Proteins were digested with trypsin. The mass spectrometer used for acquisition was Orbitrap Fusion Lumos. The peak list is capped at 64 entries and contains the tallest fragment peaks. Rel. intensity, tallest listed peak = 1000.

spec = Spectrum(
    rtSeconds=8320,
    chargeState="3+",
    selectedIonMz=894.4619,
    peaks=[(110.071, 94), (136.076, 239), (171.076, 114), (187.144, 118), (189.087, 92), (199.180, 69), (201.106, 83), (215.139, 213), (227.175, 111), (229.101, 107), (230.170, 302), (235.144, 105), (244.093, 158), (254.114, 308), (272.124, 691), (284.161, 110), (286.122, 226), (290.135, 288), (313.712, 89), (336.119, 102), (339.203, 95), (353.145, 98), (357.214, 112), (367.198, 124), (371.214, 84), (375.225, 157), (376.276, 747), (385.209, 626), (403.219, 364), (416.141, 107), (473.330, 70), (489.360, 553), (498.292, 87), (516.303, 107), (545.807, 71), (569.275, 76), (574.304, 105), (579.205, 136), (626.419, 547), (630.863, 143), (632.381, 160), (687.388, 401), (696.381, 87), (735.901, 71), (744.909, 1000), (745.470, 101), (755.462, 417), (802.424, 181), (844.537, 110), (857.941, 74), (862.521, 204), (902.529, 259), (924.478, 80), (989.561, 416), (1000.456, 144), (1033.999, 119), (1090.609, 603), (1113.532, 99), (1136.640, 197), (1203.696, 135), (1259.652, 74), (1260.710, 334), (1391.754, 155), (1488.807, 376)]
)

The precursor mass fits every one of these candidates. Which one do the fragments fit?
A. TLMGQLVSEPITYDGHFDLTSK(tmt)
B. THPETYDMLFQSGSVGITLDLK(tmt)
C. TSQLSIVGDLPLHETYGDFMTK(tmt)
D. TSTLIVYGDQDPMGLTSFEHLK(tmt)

Answer: D, TSTLIVYGDQDPMGLTSFEHLK(tmt). How many b and y ions match? 2 for A, 2 for B, 2 for C and 22 for D.

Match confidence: 99%
Peak annotations: y11++ at 744.909, y1+ at 376.276, b3-H2O+ at 272.124, b4-H2O+ at 385.209, y7+ at 1090.609, y2+ at 489.360, y3+ at 626.419, y4+ at 755.462, y6+ at 989.561, y11+ at 1488.807, b4+ at 403.219, y9+ at 1260.710, intact tag at 230.170, b3+ at 290.135, y5+ at 902.529, imm(Y) at 136.076, int. PMG at 286.122, int. TL at 215.139, y12++ at 802.424, int. DQ at 244.093, a4+ at 375.225, y10+ at 1391.754, y9++ at 630.863, y8+ at 1203.696, y16++ at 1033.999, int. TL-CO at 187.144, b2-H2O+ at 171.076, int. LI at 227.175, b5+ at 516.303, int. GDQD at 416.141, int. PM at 229.101, int. YGD at 336.119, imm(H) at 110.071, b2+ at 189.087, y3++ at 313.712, y10++ at 696.381, b5-H2O+ at 498.292, int. PM-CO at 201.106, y13-NH3++ at 857.941, y11-H2O++ at 735.901, y7++ at 545.807, int. LI-CO at 199.180